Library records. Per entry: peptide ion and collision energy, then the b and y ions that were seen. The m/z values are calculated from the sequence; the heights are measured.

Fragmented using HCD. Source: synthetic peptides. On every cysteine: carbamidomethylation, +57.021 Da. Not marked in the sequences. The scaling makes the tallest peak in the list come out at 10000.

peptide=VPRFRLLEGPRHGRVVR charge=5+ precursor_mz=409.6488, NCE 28
175.119 ... 1000 (y1)
241.817 ... 400 (y6^3)
274.187 ... 300 (y2)
293.693 ... 400 (y5^2)
326.202 ... 200 (y8^3)
328.703 ... 1000 (b5^2)
345.209 ... 10000 (y9^3)
362.222 ... 1400 (y6^2)
373.256 ... 500 (y3)
385.245 ... 100 (b6^2)
388.223 ... 200 (y10^3)
425.918 ... 400 (y11^3)
441.267 ... 500 (b11^3)
441.787 ... 200 (b7^2)
463.613 ... 800 (y12^3)
486.953 ... 100 (b12^3)
506.309 ... 2500 (b8^2)
534.819 ... 400 (b9^2)

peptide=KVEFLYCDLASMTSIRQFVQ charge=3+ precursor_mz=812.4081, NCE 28
147.076 ... 10000 (y1)
246.145 ... 2600 (y2)
357.213 ... 500 (b3)
504.282 ... 300 (b4)
521.272 ... 300 (y4)
528.247 ... 400 (b8^2)
584.789 ... 600 (b9^2)
617.366 ... 1100 (b5)
620.308 ... 400 (b10^2)
663.824 ... 800 (b11^2)
677.373 ... 1899 (y5)
729.344 ... 200 (b12^2)
779.868 ... 700 (b13^2)
780.429 ... 900 (b6)
790.457 ... 1899 (y6)
877.489 ... 2100 (y7)
940.460 ... 400 (b7)
957.976 ... 1200 (b16^2)
978.537 ... 2500 (y8)
1022.006 ... 1500 (b17^2)
1055.487 ... 1400 (b8)
1095.540 ... 3501 (b18^2)
1109.577 ... 700 (y9)
1145.074 ... 4299 (b19^2)
1168.571 ... 800 (b9)
1196.609 ... 1000 (y10)
1239.608 ... 700 (b10)
1267.646 ... 400 (y11)
1326.640 ... 500 (b11)

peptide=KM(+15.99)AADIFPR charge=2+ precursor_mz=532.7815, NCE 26
175.119 ... 300 (y1)
272.172 ... 1100 (y2)
276.138 ... 2000 (b2)
347.175 ... 300 (b3)
419.240 ... 1100 (y3)
468.734 ... 1200 (y8^2)
532.324 ... 9502 (y4)
646.323 ... 700 (b6)
647.351 ... 2000 (y5)
718.388 ... 2900 (y6)
789.425 ... 10000 (y7)
793.391 ... 800 (b7)
936.461 ... 8999 (y8)

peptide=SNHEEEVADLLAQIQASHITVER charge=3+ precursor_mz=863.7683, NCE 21
175.119 ... 2222 (y1)
202.082 ... 1111 (b2)
304.162 ... 1111 (y2)
339.141 ... 6665 (b3)
377.714 ... 2222 (y6^2)
403.230 ... 1111 (y3)
468.184 ... 7780 (b4)
504.278 ... 3333 (y4)
520.778 ... 2222 (y9^2)
562.746 ... 3333 (b10^2)
577.320 ... 2222 (y10^2)
597.226 ... 3333 (b5)
617.362 ... 1111 (y5)
619.288 ... 2222 (b11^2)
641.349 ... 2222 (y11^2)
654.807 ... 2222 (b12^2)
676.868 ... 3333 (y12^2)
718.836 ... 3333 (b13^2)
726.269 ... 3333 (b6)
733.410 ... 1111 (y13^2)
754.421 ... 2222 (y6)
775.378 ... 2222 (b14^2)
789.952 ... 3333 (y14^2)
825.337 ... 4445 (b7)
841.453 ... 5555 (y7)
847.465 ... 3333 (y15^2)
874.926 ... 1111 (b16^2)
882.984 ... 8890 (y16^2)
896.374 ... 2222 (b8)
912.490 ... 3333 (y8)
932.518 ... 4445 (y17^2)
997.039 ... 4445 (y18^2)
1040.548 ... 5555 (y9)
1043.514 ... 2222 (b19^2)
1061.561 ... 10000 (y19^2)
1094.037 ... 2222 (b20^2)
1124.485 ... 2222 (b10)
1126.082 ... 8890 (y20^2)
1153.632 ... 2222 (y10)
1194.611 ... 2222 (y21^2)
1281.691 ... 1111 (y11)
1308.607 ... 1111 (b12)

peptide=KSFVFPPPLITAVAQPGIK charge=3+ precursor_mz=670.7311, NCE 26
147.113 ... 800 (y1)
260.197 ... 200 (y2)
353.700 ... 2100 (b6^2)
356.721 ... 600 (y7^2)
402.226 ... 3899 (b7^2)
414.271 ... 4399 (y4)
442.764 ... 1100 (y9^2)
450.753 ... 3201 (b8^2)
462.271 ... 1300 (b4)
499.306 ... 500 (y10^2)
507.295 ... 1000 (b9^2)
542.330 ... 2100 (y5)
563.837 ... 1600 (b10^2)
609.340 ... 3999 (b5)
613.367 ... 7900 (y6)
614.360 ... 5000 (b11^2)
649.879 ... 900 (b12^2)
699.413 ... 800 (b13^2)
701.427 ... 800 (y14^2)
706.392 ... 1300 (b6)
712.435 ... 10000 (y7)
734.932 ... 200 (b14^2)
783.472 ... 6001 (y8)
803.445 ... 400 (b7)
884.520 ... 8501 (y9)
900.498 ... 600 (b8)
997.604 ... 1400 (y10)
1013.582 ... 7300 (b9)
1110.688 ... 400 (y11)
1126.666 ... 2500 (b10)
1298.751 ... 200 (b12)

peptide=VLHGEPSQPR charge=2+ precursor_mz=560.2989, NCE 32
213.160 ... 200 (b2)
272.172 ... 300 (y2)
350.219 ... 1600 (b3)
407.240 ... 200 (b4)
454.223 ... 10000 (y8^2)
510.765 ... 1100 (y9^2)
536.283 ... 700 (b5)
584.315 ... 2700 (y5)
713.358 ... 700 (y6)
770.379 ... 4299 (y7)
907.438 ... 1100 (y8)

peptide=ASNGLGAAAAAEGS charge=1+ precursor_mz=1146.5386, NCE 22
443.225 ... 300 (b5)
505.225 ... 400 (y6)
571.283 ... 1200 (b7)
576.262 ... 1899 (y7)
642.321 ... 3401 (b8)
647.299 ... 700 (y8)
704.321 ... 2500 (y9)
713.358 ... 5601 (b9)
784.395 ... 7900 (b10)
817.405 ... 400 (y10)
855.432 ... 6899 (b11)
874.427 ... 800 (y11)
984.474 ... 10000 (b12)
988.469 ... 800 (y12)
1041.496 ... 3301 (b13)

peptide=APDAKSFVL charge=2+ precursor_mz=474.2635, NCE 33
132.102 ... 9502 (y1)
169.097 ... 3401 (b2)
231.170 ... 2800 (y2)
284.124 ... 4600 (b3)
355.161 ... 1400 (b4)
438.745 ... 10000 (y8^2)
483.256 ... 1500 (b5)
570.288 ... 1000 (b6)
593.366 ... 1400 (y5)
664.403 ... 2700 (y6)
717.357 ... 4800 (b7)
779.430 ... 5898 (y7)
816.425 ... 2200 (b8)
876.483 ... 1000 (y8)

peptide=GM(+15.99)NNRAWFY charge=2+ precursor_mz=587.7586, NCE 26
182.081 ... 4399 (y1)
205.064 ... 800 (b2)
329.150 ... 6299 (y2)
423.687 ... 1899 (b7^2)
497.222 ... 3101 (b8^2)
515.229 ... 300 (y3)
589.251 ... 900 (b5)
660.288 ... 2100 (b6)
742.367 ... 300 (y5)
846.368 ... 10000 (b7)
856.410 ... 300 (y6)
970.453 ... 2400 (y7)
993.436 ... 4099 (b8)

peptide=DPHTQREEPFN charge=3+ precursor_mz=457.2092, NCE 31
133.061 ... 10000 (y1)
213.087 ... 482 (b2)
280.129 ... 241 (y2)
350.146 ... 602 (b3)
368.180 ... 241 (b6^2)
377.182 ... 723 (y3)
432.702 ... 361 (b7^2)
451.194 ... 120 (b4)
497.223 ... 6626 (b8^2)
506.225 ... 241 (y4)
545.749 ... 4097 (b9^2)
619.283 ... 1085 (b10^2)
993.438 ... 602 (b8)

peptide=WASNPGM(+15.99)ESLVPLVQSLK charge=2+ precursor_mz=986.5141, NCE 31
147.113 ... 600 (y1)
258.124 ... 1500 (b2)
345.156 ... 700 (b3)
347.229 ... 1000 (y3)
459.199 ... 700 (b4)
475.287 ... 1500 (y4)
574.356 ... 1200 (y5)
613.273 ... 500 (b6)
757.418 ... 3601 (y14^2)
784.493 ... 10000 (y7)
883.561 ... 2100 (y8)
996.645 ... 1000 (y9)
1083.677 ... 1801 (y10)
1089.467 ... 500 (b10)
1188.535 ... 600 (b11)
1212.720 ... 1100 (y11)
1513.829 ... 1400 (y14)

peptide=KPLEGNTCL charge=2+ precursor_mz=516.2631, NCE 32
132.102 ... 5298 (y1)
226.155 ... 1500 (b2)
292.133 ... 5801 (y2)
320.177 ... 400 (b6^2)
339.239 ... 1600 (b3)
370.701 ... 5000 (b7^2)
393.180 ... 600 (y3)
468.282 ... 1600 (b4)
525.303 ... 1100 (b5)
639.346 ... 6099 (b6)
740.394 ... 10000 (b7)
900.424 ... 4900 (b8)
903.424 ... 100 (y8)

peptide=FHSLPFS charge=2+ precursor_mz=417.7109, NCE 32
106.050 ... 10000 (y1)
243.129 ... 200 (b4^2)
253.118 ... 1200 (y2)
285.135 ... 10000 (b2)
291.655 ... 300 (b5^2)
350.171 ... 700 (y3)
372.167 ... 7798 (b3)
485.251 ... 7598 (b4)
582.303 ... 1600 (b5)
729.372 ... 200 (b6)